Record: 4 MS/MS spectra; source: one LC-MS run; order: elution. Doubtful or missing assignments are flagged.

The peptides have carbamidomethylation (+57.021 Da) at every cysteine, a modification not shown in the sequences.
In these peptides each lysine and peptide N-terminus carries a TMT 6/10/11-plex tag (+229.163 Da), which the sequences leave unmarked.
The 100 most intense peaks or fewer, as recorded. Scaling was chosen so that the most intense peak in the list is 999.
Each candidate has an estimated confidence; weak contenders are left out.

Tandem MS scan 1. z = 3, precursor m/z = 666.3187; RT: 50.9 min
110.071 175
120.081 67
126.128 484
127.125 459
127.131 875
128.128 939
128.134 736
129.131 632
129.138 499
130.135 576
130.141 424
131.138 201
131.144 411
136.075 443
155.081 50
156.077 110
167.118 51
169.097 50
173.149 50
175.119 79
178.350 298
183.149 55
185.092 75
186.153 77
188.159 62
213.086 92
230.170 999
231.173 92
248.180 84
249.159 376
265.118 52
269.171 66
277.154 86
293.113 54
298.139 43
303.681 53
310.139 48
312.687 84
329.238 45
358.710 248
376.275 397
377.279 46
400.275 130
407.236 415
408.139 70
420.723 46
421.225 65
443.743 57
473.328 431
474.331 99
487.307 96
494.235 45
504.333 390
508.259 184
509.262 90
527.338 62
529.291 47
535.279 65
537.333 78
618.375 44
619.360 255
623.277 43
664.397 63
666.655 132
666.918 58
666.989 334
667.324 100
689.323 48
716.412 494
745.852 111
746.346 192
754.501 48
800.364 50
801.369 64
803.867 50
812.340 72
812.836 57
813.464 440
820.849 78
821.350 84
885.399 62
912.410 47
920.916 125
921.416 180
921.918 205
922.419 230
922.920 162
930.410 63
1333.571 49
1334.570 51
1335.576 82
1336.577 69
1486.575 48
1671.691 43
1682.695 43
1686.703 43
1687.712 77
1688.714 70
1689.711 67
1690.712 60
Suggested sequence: YDYEEVEAEGANK and a sodium ion in place of a proton (+21.982 Da), position not fixed by the fragments
How sure: 0.40
Matched peaks:
| m/z | ion |
|---|---|
| 376.28 | y1 |
| 618.38 | y4 |
| 420.72 | y6++ |
| 508.26 | b2 |
| 800.36 | b4 |
| 136.08 | imm. Y |
| 230.17 | whole tag |
| 126.13 | tag reporter |
| 127.13 | tag reporter |
| 127.13 | tag reporter |
| 128.13 | tag reporter |
| 128.13 | tag reporter |
| 129.13 | tag reporter |
| 129.14 | tag reporter |
| 130.14 | tag reporter |
| 130.14 | tag reporter |
| 131.14 | tag reporter |
| 131.14 | tag reporter |
| 231.17 | whole tag isotope |
| 377.28 | y1 isotope |
| 509.26 | b2 isotope |

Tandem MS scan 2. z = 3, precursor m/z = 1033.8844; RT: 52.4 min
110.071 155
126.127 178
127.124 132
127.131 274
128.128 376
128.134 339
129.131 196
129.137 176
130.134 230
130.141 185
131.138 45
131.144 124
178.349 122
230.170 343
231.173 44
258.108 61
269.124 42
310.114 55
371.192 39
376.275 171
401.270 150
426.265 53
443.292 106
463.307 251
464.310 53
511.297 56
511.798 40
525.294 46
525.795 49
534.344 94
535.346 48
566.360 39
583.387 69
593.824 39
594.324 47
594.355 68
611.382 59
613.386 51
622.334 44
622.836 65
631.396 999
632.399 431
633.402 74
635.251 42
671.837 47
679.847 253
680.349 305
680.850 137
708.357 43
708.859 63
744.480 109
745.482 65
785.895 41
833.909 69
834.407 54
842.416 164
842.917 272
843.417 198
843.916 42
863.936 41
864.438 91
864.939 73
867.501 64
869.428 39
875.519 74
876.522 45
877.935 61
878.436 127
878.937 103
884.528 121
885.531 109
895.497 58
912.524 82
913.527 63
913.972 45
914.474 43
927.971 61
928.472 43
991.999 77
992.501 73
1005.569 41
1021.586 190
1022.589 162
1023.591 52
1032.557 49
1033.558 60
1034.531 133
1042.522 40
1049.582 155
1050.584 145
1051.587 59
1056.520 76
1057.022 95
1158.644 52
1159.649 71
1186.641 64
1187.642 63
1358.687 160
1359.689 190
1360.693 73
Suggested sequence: GRPAPGFHHGDGPGNAVQEIMIPASK selected as M+1
How sure: 0.99
Elemental formula: C131[13C]8H218N38[15N]2O38S
Bond coverage: 16 of 25
Residues the ladder does not order: G1-R2, P3-A4, P5-F7, P13-N15, V17-I20
Matched peaks:
| m/z | ion |
|---|---|
| 376.28 | y1 |
| 463.31 | y2 |
| 534.34 | y3 |
| 631.40 | y4 |
| 744.48 | y5 |
| 875.52 | y6 |
| 443.29 | b2 |
| 611.38 | b4 |
| 912.52 | b7 |
| 1049.58 | b8 |
| 525.29 | b8++ |
| 1186.64 | b9 |
| 593.82 | b9++ |
| 622.33 | b10++ |
| 1358.69 | b11 |
| 679.85 | b11++ |
| 708.36 | b12++ |
| 842.42 | b15++ |
| 877.94 | b16++ |
| 613.39 | y4-H2O |
| 426.27 | b2-NH3 |
| 594.36 | b4-NH3 |
| 895.50 | b7-NH3 |
| 833.91 | b15-NH3++ |
| 869.43 | b16-NH3++ |
| 583.39 | a4 |
| 884.53 | a7 |
| 1021.59 | a8 |
| 1158.64 | a9 |
| 258.11 | int. QE |
| 269.12 | int. PGN |
| 310.11 | int. HGD |
| 371.19 | int. QEI |
| 110.07 | imm. H |
| 230.17 | whole tag |
| 126.13 | tag reporter |
| 127.12 | tag reporter |
| 127.13 | tag reporter |
| 128.13 | tag reporter |
| 128.13 | tag reporter |
| 129.13 | tag reporter |
| 129.14 | tag reporter |
| 130.13 | tag reporter |
| 130.14 | tag reporter |
| 131.14 | tag reporter |
| 131.14 | tag reporter |
| 231.17 | whole tag isotope |
| 464.31 | y2 isotope |
| 525.80 | b8++ isotope |
| 535.35 | y3 isotope |
| 594.32 | b9++ isotope |
| 622.84 | b10++ isotope |
| 632.40 | y4 isotope |
| 633.40 | y4 2nd isotope |
| 680.35 | b11++ isotope |
| 680.85 | b11++ 2nd isotope |
| 708.86 | b12++ isotope |
| 745.48 | y5 isotope |
| 834.41 | b15-NH3++ isotope |
| 842.92 | b15++ isotope |
| 843.42 | b15++ 2nd isotope |
| 843.92 | b15++ 3rd isotope |
| 876.52 | y6 isotope |
| 878.44 | b16++ isotope |
| 878.94 | b16++ 2nd isotope |
| 885.53 | a7 isotope |
| 913.53 | b7 isotope |
| 1022.59 | a8 isotope |
| 1023.59 | a8 2nd isotope |
| 1050.58 | b8 isotope |
| 1051.59 | b8 2nd isotope |
| 1159.65 | a9 isotope |
| 1187.64 | b9 isotope |
| 1359.69 | b11 isotope |
| 1360.69 | b11 2nd isotope |

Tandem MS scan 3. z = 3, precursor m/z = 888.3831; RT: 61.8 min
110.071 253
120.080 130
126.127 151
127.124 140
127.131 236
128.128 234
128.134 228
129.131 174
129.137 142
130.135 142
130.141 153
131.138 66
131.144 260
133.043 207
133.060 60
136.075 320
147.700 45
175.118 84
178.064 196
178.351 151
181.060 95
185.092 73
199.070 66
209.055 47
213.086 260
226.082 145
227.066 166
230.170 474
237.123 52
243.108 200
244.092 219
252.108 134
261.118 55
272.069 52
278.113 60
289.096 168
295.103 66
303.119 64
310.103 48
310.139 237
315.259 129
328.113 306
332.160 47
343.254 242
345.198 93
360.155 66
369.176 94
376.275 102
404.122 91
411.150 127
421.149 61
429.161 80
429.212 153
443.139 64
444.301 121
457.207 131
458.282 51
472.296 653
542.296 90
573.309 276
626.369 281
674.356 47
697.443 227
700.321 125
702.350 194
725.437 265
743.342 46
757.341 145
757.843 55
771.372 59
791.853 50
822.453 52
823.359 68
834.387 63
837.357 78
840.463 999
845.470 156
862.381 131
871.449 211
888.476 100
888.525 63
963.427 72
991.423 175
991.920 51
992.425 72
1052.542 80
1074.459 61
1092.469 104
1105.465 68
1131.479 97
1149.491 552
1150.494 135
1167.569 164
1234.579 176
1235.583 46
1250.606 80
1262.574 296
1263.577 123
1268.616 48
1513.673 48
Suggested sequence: DIDECETGIHNCPPDFICQN
How sure: 0.99
Elemental formula: C107[13C]4H168N29[15N]O40S3
Error: -1.0 ppm
Bond coverage: 15 of 19
Cleavage: one end was not made by the enzyme
Residues the ladder does not order: P13-I17
Matched peaks:
| m/z | ion |
|---|---|
| 133.06 | y1 |
| 261.12 | y2 |
| 421.15 | y3 |
| 345.20 | b1 |
| 458.28 | b2 |
| 573.31 | b3 |
| 702.35 | b4 |
| 862.38 | b5 |
| 991.42 | b6 |
| 1092.47 | b7 |
| 1149.49 | b8 |
| 1262.57 | b9 |
| 700.32 | b10++ |
| 1513.67 | b11 |
| 757.34 | b11++ |
| 837.36 | b12++ |
| 243.11 | y2-H2O |
| 244.09 | y2-NH3 |
| 404.12 | y3-NH3 |
| 1074.46 | b7-H2O |
| 1131.48 | b8-H2O |
| 674.36 | a4 |
| 834.39 | a5 |
| 963.43 | a6 |
| 1234.58 | a9 |
| 310.14 | int. PPD |
| 360.16 | int. PDF |
| 457.21 | int. PPDF |
| 110.07 | imm. H |
| 120.08 | imm. F |
| 133.04 | imm. C(cam) |
| 230.17 | whole tag |
| 126.13 | tag reporter |
| 127.12 | tag reporter |
| 127.13 | tag reporter |
| 128.13 | tag reporter |
| 128.13 | tag reporter |
| 129.13 | tag reporter |
| 129.14 | tag reporter |
| 130.14 | tag reporter |
| 130.14 | tag reporter |
| 131.14 | tag reporter |
| 131.14 | tag reporter |
| 757.84 | b11++ isotope |
| 992.43 | b6 isotope |
| 1150.49 | b8 isotope |
| 1235.58 | a9 isotope |
| 1263.58 | b9 isotope |

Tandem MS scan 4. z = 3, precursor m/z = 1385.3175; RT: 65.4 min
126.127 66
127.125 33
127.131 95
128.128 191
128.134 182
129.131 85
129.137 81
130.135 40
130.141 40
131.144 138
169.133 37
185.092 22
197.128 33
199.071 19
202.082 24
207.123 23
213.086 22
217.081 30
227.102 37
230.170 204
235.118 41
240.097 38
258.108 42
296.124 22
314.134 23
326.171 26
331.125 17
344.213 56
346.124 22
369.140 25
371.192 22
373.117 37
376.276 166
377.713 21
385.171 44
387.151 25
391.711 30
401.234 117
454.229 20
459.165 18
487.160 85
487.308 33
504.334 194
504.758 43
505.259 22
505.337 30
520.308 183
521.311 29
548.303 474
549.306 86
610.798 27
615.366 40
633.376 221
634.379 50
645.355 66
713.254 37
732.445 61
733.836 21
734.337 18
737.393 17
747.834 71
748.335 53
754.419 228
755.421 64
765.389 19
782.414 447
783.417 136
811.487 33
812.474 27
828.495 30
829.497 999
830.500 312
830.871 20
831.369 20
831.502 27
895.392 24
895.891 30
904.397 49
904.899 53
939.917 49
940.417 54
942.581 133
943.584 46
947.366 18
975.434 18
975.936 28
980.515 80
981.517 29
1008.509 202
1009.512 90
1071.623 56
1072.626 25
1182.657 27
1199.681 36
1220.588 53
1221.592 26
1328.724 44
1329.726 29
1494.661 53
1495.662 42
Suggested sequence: NGFPHPEPDCNPSEAASEESNSEIEQEIPVEQK selected as M+1
How sure: 0.95
Elemental formula: C170[13C]8H272N44[15N]2O66S
Bond coverage: 20 of 32
Residues the ladder does not order: P6-E7, P8-D9, C10-N11, P12-E14, S17-I24
Matched peaks:
| m/z | ion |
|---|---|
| 376.28 | y1 |
| 504.33 | y2 |
| 633.38 | y3 |
| 732.45 | y4 |
| 829.50 | y5 |
| 942.58 | y6 |
| 1071.62 | y7 |
| 1199.68 | y8 |
| 1328.72 | y9 |
| 344.21 | b1 |
| 401.23 | b2 |
| 548.30 | b3 |
| 645.36 | b4 |
| 782.41 | b5 |
| 391.71 | b5++ |
| 1008.51 | b7 |
| 504.76 | b7++ |
| 1220.59 | b9 |
| 610.80 | b9++ |
| 1494.66 | b11 |
| 747.83 | b11++ |
| 904.40 | b14++ |
| 939.92 | b15++ |
| 975.43 | b16++ |
| 487.31 | y2-NH3 |
| 615.37 | y3-H2O |
| 811.49 | y5-H2O |
| 812.47 | y5-NH3 |
| 1182.66 | y8-NH3 |
| 765.39 | b5-NH3 |
| 830.87 | b13-H2O++ |
| 895.39 | b14-H2O++ |
| 895.89 | b14-NH3++ |
| 520.31 | a3 |
| 754.42 | a5 |
| 980.52 | a7 |
| 169.13 | int. PV-CO |
| 185.09 | int. PS |
| 197.13 | int. PV |
| 199.07 | int. SE-H2O |
| 202.08 | int. SN |
| 207.12 | int. PH-CO |
| 213.09 | int. PD |
| 217.08 | int. SE |
| 227.10 | int. PE |
| 235.12 | int. PH |
| 240.10 | int. EQ-H2O |
| 258.11 | int. EQ |
| 296.12 | int. PSE-H2O |
| 314.13 | int. PSE |
| 326.17 | int. PVE |
| 331.13 | int. ESN |
| 346.12 | int. SEE |
| 369.14 | int. EQE-H2O |
| 371.19 | int. IEQ |
| 373.12 | int. PDC |
| 385.17 | int. PSEA |
| 387.15 | int. EQE |
| 454.23 | int. PVEQ |
| 459.17 | int. CNPS |
| 487.16 | int. PDCN |
| 713.25 | int. PEPDCN |
| 230.17 | whole tag |
| 126.13 | tag reporter |
| 127.13 | tag reporter |
| 127.13 | tag reporter |
| 128.13 | tag reporter |
| 128.13 | tag reporter |
| 129.13 | tag reporter |
| 129.14 | tag reporter |
| 130.14 | tag reporter |
| 130.14 | tag reporter |
| 131.14 | tag reporter |
| 505.26 | b7++ isotope |
| 505.34 | y2 isotope |
| 521.31 | a3 isotope |
| 549.31 | b3 isotope |
| 634.38 | y3 isotope |
| 748.34 | b11++ isotope |
| 755.42 | a5 isotope |
| 783.42 | b5 isotope |
| 830.50 | y5 isotope |
| 831.37 | b13-H2O++ isotope |
| 831.50 | y5 2nd isotope |
| 904.90 | b14++ isotope |
| 940.42 | b15++ isotope |
| 943.58 | y6 isotope |
| 975.94 | b16++ isotope |
| 981.52 | a7 isotope |
| 1009.51 | b7 isotope |
| 1072.63 | y7 isotope |
| 1221.59 | b9 isotope |
| 1329.73 | y9 isotope |
| 1495.66 | b11 isotope |

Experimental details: Species in the dataset: Homo sapiens and Mus musculus. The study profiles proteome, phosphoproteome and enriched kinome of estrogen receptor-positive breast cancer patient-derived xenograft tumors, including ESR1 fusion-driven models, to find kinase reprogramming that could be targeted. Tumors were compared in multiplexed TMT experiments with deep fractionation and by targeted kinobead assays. For digestion, trypsin was used. Fragmentation by HCD; spectra measured on LTQ Orbitrap.